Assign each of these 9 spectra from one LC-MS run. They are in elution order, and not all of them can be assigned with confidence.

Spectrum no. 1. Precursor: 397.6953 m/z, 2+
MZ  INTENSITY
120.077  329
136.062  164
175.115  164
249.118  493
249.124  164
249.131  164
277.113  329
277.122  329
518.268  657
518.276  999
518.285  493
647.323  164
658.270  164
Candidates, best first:
1. FENGTAR (90%)
Calculated monoisotopic mass: 793.3719 Da
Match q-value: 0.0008
Source protein: Uncharacterized protein (CHLRE_13g571500v5, A8HSH7)
Order not fixed by the main ion series: N3-R7
Marked peaks: a2 at 249.12, b2 at 277.12, y5 at 518.27, y6 at 647.32

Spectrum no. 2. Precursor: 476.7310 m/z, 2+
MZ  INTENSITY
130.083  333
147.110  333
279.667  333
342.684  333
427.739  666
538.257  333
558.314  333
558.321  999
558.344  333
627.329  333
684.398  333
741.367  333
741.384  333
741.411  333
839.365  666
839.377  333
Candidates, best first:
1. LGGS[Phospho]PTAAAK (90%)
Calculated monoisotopic mass: 951.4427 Da
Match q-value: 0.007
Source protein: Uncharacterized protein (CHLRE_07g324000v5, A0A2K3DJ82)
Order not fixed by the main ion series: G2-S4, P5-A9
Marked peaks: y1 at 147.11, y6(2+) at 279.67, y8-H3PO4(2+) at 342.68, p-H3PO4(2+) at 427.74, y6 at 558.32, y9-H3PO4 at 741.38, y9 at 839.37

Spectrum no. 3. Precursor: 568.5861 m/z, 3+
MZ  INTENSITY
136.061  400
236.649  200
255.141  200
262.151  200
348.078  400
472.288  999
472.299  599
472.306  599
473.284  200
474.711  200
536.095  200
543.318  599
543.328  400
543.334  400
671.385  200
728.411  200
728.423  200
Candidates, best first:
1. AGT[Phospho]ARNS[Phospho]GTGQAPLSR (45%)
2. AGTARNS[Phospho]GT[Phospho]GQAPLSR (25%)
3. AGT[Phospho]ARNSGT[Phospho]GQAPLSR (20%)
Source protein: Aurora kinase (CHLRE_12g529550v5, Q9LLJ1)
Marked peaks under the best match: y4(2+) at 236.65, y2 at 262.15, y4 at 472.29, y5 at 543.33, y6 at 671.39, y7 at 728.41

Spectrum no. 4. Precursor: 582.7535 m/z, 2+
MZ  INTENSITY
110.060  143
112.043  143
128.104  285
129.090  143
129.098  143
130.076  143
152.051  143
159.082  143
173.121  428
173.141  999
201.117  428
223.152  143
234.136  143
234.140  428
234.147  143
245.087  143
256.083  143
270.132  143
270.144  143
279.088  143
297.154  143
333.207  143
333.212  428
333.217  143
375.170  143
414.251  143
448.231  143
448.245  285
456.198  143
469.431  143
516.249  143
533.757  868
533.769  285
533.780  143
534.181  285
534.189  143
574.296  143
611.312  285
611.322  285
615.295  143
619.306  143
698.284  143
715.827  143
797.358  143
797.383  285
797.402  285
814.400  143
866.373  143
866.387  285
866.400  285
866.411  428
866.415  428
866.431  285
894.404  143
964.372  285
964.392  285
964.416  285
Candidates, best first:
1. SIS[Phospho]GEYDVSK (90%)
2. S[Phospho]ISGEYDVSK (5%)
Calculated monoisotopic mass: 1163.4748 Da
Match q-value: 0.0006
Order not fixed by the main ion series: S1-I2, G4-E5, S9-K10
Marked peaks under the best match: y2 at 234.15, b3-H3PO4 at 270.14, y5-H2O(2+) at 297.15, y3 at 333.21, y4 at 448.25, p-H3PO4(2+) at 533.76, y5 at 611.31, y7 at 797.36, y8-H3PO4 at 866.39, y8 at 964.37

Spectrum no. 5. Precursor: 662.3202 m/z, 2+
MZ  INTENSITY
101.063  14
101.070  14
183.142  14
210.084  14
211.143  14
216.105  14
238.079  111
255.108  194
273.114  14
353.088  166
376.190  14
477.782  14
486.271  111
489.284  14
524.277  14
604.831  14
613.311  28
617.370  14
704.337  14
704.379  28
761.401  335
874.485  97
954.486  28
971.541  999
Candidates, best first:
1. S[Phospho]GQPLGSQLNSR (99%)
Calculated monoisotopic mass: 1322.5980 Da
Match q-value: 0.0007
Source protein: Protein kinase domain-containing protein (CHLRE_02g117050v5, A0A2K3E3D1)
Order not fixed by the main ion series: S1-Q3, S7-Q8, L9-R12
Marked peaks: b3 at 353.09, y9(2+) at 486.27, y4 at 489.28, y6 at 704.38, y7 at 761.40, y8 at 874.49, y9 at 971.54

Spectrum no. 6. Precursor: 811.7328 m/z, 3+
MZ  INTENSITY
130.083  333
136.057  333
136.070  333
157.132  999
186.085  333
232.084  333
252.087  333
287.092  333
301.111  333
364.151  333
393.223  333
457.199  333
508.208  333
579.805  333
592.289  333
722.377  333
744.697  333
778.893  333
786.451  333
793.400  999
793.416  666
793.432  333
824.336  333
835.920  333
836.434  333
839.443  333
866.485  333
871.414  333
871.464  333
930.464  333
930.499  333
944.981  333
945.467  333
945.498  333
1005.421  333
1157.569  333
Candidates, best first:
1. LASGSEFANGDQVNIHATTNTGTK (90%)
Calculated monoisotopic mass: 2432.1568 Da
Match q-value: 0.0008
Order not fixed by the main ion series: L1-F7, G10-V13, N14-I15, T18-K24
Marked peaks: a2 at 157.13, SEF internal at 364.15, y7 at 722.38, y15(2+) at 778.89, y8 at 793.40, y16(2+) at 835.92, y17(2+) at 871.41, y9 at 930.46, y11 at 1157.57

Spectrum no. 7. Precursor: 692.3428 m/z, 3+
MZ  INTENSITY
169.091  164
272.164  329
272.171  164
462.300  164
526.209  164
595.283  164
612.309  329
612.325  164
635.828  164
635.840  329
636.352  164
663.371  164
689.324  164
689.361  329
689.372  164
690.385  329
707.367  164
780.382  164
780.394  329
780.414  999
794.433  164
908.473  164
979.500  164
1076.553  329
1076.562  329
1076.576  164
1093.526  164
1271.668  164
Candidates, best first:
1. GTS[Phospho]PPLTAPPPAGAPAPGGEPR (65%)
2. GT[Phospho]SPPLTAPPPAGAPAPGGEPR (15%)
3. GTSPPLT[Phospho]APPPAGAPAPGGEPR (10%)
Source protein: Small acidic protein-like domain-containing protein (CHLRE_13g604600v5, A0A2K3D1C1)
Marked peaks under the best match: y2 at 272.17, y6-NH3 at 595.28, y6 at 612.31, y14(2+) at 635.83, b8-H3PO4 at 707.37, y8 at 780.39, y10 at 908.47, y11 at 979.50, y12 at 1076.55

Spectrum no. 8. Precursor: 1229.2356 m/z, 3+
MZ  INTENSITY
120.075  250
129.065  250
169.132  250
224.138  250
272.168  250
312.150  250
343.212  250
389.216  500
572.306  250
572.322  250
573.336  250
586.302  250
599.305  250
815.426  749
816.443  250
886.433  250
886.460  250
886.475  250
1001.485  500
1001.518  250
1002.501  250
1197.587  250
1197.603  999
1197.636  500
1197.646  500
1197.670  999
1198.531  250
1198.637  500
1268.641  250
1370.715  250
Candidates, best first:
1. QLFSQPVGLAS[Phospho]WADDEDDDFTAPVDAGWTQAPR (40%)
2. QLFSQPVGLASWADDEDDDFT[Phospho]APVDAGWTQAPR (25%)
3. QLFS[Phospho]QPVGLASWADDEDDDFTAPVDAGWTQAPR (25%)
Source protein: Uncharacterized protein (CHLRE_12g507150v5, A0A2K3D2W6)
Marked peaks under the best match: AG internal at 129.07, b2-H2O at 224.14, y2 at 272.17, y3 at 343.21, b3 at 389.22, y5 at 572.32, b5-H2O at 586.30, y11(2+) at 599.31, y7 at 815.43, y8 at 886.46, y9 at 1001.49, y11 at 1197.60, y12 at 1268.64

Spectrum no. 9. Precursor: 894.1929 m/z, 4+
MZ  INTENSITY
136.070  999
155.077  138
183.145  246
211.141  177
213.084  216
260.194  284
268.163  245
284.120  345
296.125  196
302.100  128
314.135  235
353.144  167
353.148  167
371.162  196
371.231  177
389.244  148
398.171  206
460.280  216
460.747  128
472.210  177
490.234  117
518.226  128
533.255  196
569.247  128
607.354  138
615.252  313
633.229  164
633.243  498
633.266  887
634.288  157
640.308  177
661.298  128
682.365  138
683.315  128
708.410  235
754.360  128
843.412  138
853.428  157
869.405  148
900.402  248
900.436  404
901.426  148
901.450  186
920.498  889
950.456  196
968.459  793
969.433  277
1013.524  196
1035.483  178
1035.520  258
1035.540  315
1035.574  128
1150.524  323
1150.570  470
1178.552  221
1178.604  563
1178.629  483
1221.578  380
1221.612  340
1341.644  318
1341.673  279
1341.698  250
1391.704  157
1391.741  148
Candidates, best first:
1. VNGGPAGEGLDPLYPGESFDPLGLADDPDTFAELK (60%)
Marked peaks: y2 at 260.19, y3-H2O at 371.23, y3 at 389.24, y4 at 460.28, y8(2+) at 460.75, y5 at 607.35, y6 at 708.41, y8 at 920.50, y9 at 1035.48, y10 at 1150.52, y11 at 1221.58, y13 at 1391.70

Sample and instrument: The sample derives from Chlamydomonas reinhardtii. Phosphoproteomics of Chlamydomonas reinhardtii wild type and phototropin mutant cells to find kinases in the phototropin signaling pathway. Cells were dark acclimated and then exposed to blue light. Enzymatic digestion was performed using trypsin. MS used: TripleTOF 5600.